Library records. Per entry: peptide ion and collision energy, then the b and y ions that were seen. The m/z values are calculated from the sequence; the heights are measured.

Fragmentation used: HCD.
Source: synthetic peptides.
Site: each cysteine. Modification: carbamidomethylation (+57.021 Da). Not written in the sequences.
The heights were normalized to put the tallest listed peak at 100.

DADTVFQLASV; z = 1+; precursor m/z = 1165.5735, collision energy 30
- [187.071,12] b2+
- [205.118,14] y2+
- [302.098,37] b3+
- [403.146,86] b4+
- [502.214,100] b5+
- [517.298,15] y5+
- [649.283,59] b6+
- [777.341,46] b7+
- [890.425,61] b8+

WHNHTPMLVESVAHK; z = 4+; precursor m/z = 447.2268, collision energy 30
- [147.113,79] y1+
- [224.122,5] y6+++
- [271.158,7] y5++
- [284.172,47] y2+
- [288.127,11] b4++
- [324.146,30] b2+
- [338.651,16] b5++
- [355.209,68] y3+
- [370.871,5] y10+++
- [452.698,65] b7++
- [454.277,28] y4+
- [507.276,7] y9++
- [509.240,68] b8++
- [541.309,100] y5+
- [555.802,19] y10++
- [558.774,25] b9++
- [575.247,11] b4+
- [670.352,49] y6+
- [676.295,18] b5+
- [769.420,19] y7+
- [882.504,9] y8+
- [904.388,9] b7+
- [1017.472,11] b8+

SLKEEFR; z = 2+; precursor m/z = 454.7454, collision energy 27
- [175.119,6] y1+
- [201.123,17] b2+
- [322.187,27] y2+
- [329.218,2] b3+
- [354.687,100] y5++
- [411.229,20] y6++
- [451.230,21] y3+
- [458.261,6] b4+
- [580.273,86] y4+
- [587.304,7] b5+
- [708.367,98] y5+
- [734.372,1] b6+
- [821.452,1] y6+

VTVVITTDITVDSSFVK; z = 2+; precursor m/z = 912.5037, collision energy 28
- [147.113,6] y1+
- [201.123,21] b2+
- [300.192,28] b3+
- [399.260,49] b4+
- [512.344,13] b5+
- [567.314,15] y5+
- [682.341,22] y6+
- [713.377,5] y13++
- [781.409,25] y7+
- [829.467,5] b8+
- [882.457,33] y8+
- [995.541,23] y9+
- [1110.568,31] y10+
- [1211.615,50] y11+
- [1312.663,100] y12+
- [1425.747,56] y13+
- [1524.816,13] y14+

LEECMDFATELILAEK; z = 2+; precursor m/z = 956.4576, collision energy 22
- [147.113,9] y1+
- [243.134,38] b2+
- [276.155,37] y2+
- [347.193,72] y3+
- [372.177,40] b3+
- [460.277,86] y4+
- [532.207,34] b4+
- [573.361,40] y5+
- [663.248,37] b5+
- [686.445,21] y6+
- [770.873,21] y13++
- [778.275,40] b6+
- [815.487,26] y7+
- [835.394,100] y14++
- [916.535,90] y8+
- [925.343,46] b7+
- [987.572,97] y9+
- [996.380,35] b8+
- [1097.428,17] b9+
- [1134.641,61] y10+
- [1226.470,7] b10+
- [1249.667,87] y11+
- [1339.554,25] b11+
- [1380.708,35] y12+
- [1540.739,20] y13+
- [1565.723,7] b13+

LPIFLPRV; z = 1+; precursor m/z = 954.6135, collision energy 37
- [211.144,100] b2+
- [324.228,59] b3+
- [371.240,35] y3+
- [471.297,95] b4+
- [484.324,9] y4+
- [584.381,17] b5+
- [631.393,10] y5+
- [837.535,11] b7+

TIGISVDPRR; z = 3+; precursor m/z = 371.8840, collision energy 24
- [175.119,5] y1+
- [214.640,52] y3++
- [215.139,14] b2+
- [272.160,3] b3+
- [365.204,7] y6++
- [421.746,3] y7++
- [428.273,12] y3+
- [450.257,100] y8++
- [506.799,5] y9++
- [729.400,2] y6+

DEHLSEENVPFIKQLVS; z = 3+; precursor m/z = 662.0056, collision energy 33
- [106.050,17] y1+
- [205.118,13] y2+
- [382.136,36] b3+
- [420.672,6] b7++
- [446.261,2] y4+
- [466.284,38] y8++
- [477.694,13] b8++
- [495.220,35] b4+
- [527.228,10] b9++
- [574.356,15] y5+
- [575.754,2] b10++
- [582.252,16] b5+
- [649.288,1] b11++
- [687.440,11] y6+
- [711.294,21] b6+
- [833.907,17] b14++
- [840.337,38] b7+
- [890.449,6] b15++
- [931.561,44] y8+
- [954.380,100] b8+
- [1053.448,42] b9+
- [1297.570,3] b11+
- [1410.654,2] b12+

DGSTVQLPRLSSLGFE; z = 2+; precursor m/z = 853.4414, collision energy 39
- [148.060,34] y1+
- [173.056,25] b2+
- [260.088,14] b3+
- [295.129,27] y2+
- [352.150,4] y3+
- [361.135,9] b4+
- [460.204,6] b5+
- [465.234,2] y4+
- [588.262,3] b6+
- [701.346,4] b7+
- [908.484,5] y8+
- [954.500,5] b9+
- [1005.536,100] y9+
- [1118.620,36] y10+
- [1154.616,3] b11+
- [1241.648,5] b12+
- [1246.679,35] y11+
- [1345.747,8] y12+
- [1354.733,1] b13+
- [1411.754,4] b14+
- [1446.795,1] y13+

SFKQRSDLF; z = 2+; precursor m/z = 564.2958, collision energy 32
- [166.086,37] y1+
- [235.108,18] b2+
- [279.170,15] y2+
- [324.185,2] b5++
- [363.203,2] b3+
- [367.701,2] b6++
- [425.214,93] b7++
- [447.246,68] y7++
- [481.756,38] b8++
- [491.261,9] b4+
- [520.780,23] y8++
- [637.330,23] y5+
- [647.362,6] b5+
- [734.394,3] b6+
- [765.389,86] y6+
- [849.421,48] b7+
- [893.484,100] y7+
- [962.505,21] b8+
- [1040.552,3] y8+

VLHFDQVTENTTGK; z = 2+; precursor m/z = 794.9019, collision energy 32
- [147.113,7] y1+
- [204.134,23] y2+
- [213.160,4] b2+
- [305.182,20] y3+
- [350.219,79] b3+
- [406.230,12] y4+
- [497.287,8] b4+
- [520.273,17] y5+
- [612.314,10] b5+
- [642.815,1] b11++
- [649.315,10] y6+
- [688.826,100] y12++
- [740.373,14] b6+
- [745.368,10] y13++
- [750.363,28] y7+
- [839.441,12] b7+
- [849.431,12] y8+
- [940.489,3] b8+
- [977.490,12] y9+
- [1069.531,4] b9+
- [1092.517,36] y10+
- [1183.574,4] b10+
- [1239.585,45] y11+
- [1284.622,2] b11+
- [1376.644,7] y12+